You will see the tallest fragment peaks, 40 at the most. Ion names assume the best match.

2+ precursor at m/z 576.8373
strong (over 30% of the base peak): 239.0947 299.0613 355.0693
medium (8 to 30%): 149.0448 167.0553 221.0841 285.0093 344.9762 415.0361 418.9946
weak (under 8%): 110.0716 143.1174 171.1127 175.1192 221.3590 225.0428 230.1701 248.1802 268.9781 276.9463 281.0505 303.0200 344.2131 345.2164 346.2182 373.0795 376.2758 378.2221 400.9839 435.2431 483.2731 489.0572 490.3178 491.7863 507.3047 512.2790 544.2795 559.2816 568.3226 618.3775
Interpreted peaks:
- 376.2758: y1 +K(+229.16)
- 490.3178: y2 +N
- 618.3775: y3 +Q
- 378.2221: y4(2+) +H
- 435.2431: y5(2+) +N
- 491.7863: y6(2+) +L
- 171.1127: b2 +AV
- 483.2731: y6-NH3(2+)
- 143.1174: a2
- 568.3226: precursor-NH3(2+)
- 110.0716: Imm-H
- 230.1701: intact tag
First choice: AVLNHQNK(+229.16)
Assignment confidence: 90%
Modifications: a TMT 6/10/11-plex tag on K8
Elemental formula: C47[13C]4H86N15[15N]O14
Calculated monoisotopic mass: 1151.6614 Da
Mass error: -1.2 ppm
Bond coverage: 6 of 7
Protein match: Type I-C CRISPR-associated protein Cas7/Csd2 (cas7c, A0ABX6NI78)
Species: Oceanidesulfovibrio marinus
Measured neutral mass: 1151.660 Da
Order not shown by the fragments: A1-V2

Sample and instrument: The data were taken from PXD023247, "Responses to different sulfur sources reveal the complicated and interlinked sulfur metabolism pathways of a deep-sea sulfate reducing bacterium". In terms of species, the sample is from Oceanidesulfovibrio marinus. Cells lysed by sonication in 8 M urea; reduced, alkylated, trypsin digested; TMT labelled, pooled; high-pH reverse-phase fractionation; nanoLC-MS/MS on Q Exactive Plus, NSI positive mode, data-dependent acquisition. Recorded for this sample: run type: fraction series; strain: CS1; material: cells. Peptides were generated by digestion with trypsin. MS2 spectra: HCD, acquired on Q Exactive Plus.